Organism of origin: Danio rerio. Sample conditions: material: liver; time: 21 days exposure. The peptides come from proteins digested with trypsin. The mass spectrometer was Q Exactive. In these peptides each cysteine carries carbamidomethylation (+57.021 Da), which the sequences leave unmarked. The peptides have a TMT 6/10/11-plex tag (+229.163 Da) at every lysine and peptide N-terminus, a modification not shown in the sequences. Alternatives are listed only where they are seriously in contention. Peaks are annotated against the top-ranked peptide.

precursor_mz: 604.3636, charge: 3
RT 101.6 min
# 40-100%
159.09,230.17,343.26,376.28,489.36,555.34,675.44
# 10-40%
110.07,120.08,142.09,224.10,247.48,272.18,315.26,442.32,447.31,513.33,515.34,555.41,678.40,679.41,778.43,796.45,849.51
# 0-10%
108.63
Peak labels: 230.17 [cleaved tag], 555.34 [b3], 489.36 [y2], 376.28 [y1], 343.26 [b1], 675.44 [y3], 159.09 [imm W], 778.43 [b6-H2O], 796.45 [b6], 315.26 [a1]
Proposed sequence: IPDPGSINLWLK
Confidence in the match: 99%
Other candidates: none close
Modifications: only the fixed ones | Elemental formula: C80[13C]8H141N17[15N]2O21 | Explained intensity: 70% | Cleavages seen: 6 of 11 | Taxon: Danio rerio | Order not shown by the fragments: P2-D3, P4-S6, I7-L9